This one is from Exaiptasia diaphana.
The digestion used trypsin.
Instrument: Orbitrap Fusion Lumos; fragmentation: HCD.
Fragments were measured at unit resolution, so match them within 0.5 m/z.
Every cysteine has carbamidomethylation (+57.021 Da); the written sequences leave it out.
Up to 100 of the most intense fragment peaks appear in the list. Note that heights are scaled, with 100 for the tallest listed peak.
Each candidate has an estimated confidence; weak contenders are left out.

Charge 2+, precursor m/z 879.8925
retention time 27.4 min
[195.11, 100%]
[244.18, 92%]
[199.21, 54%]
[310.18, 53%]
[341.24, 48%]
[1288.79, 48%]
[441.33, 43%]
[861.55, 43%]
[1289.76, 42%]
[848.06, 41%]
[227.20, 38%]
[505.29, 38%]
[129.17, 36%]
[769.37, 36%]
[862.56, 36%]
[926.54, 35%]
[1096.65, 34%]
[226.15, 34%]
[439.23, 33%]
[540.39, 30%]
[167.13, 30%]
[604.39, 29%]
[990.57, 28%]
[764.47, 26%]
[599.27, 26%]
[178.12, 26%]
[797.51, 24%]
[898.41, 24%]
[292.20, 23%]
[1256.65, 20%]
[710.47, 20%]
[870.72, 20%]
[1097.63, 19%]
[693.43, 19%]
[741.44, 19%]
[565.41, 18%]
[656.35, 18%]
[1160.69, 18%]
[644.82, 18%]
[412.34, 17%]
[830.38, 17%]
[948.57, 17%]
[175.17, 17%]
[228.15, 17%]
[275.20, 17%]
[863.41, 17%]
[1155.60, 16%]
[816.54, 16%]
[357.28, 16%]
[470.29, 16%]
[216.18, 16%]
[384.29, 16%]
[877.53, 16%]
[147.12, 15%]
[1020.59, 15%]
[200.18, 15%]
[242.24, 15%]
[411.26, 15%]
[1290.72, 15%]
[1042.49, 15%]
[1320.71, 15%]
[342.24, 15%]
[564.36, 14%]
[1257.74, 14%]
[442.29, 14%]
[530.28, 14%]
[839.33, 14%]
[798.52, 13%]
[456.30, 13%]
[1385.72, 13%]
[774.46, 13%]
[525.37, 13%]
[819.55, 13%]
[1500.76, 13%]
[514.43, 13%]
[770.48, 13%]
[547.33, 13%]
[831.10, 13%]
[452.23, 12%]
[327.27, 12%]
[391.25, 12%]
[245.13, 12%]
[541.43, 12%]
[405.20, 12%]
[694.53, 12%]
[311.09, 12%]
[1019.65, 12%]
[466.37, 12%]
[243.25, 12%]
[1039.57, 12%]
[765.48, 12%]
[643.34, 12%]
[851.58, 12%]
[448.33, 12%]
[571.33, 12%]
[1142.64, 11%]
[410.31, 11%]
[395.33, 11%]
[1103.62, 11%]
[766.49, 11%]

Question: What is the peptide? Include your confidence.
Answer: GHDECGIESGIVGGM[+15.9949]PK
Match probability: 99%

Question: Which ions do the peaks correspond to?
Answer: y1-H2O at 129.17; y1 at 147.12; a2 at 167.13; b2 at 195.11; y2-H2O at 226.15; y2-NH3 at 227.20; y2 at 244.18; b3-H2O at 292.20; b3 at 310.18; y3 at 391.25; a4 at 411.26; b4 at 439.23; y4 at 448.33; y5 at 505.29; a5 at 571.33; b5 at 599.27; y6 at 604.39; b6 at 656.35; a7 at 741.44; b7 at 769.37; b7 iso1 at 770.48; y8 at 774.46; y16 2+ at 851.58; y9 at 861.55; b8 at 898.41; y10 at 990.57; b10 at 1042.49; y11 at 1103.62; y12-H2O at 1142.64; b11 at 1155.60; y12 at 1160.69; y13 at 1320.71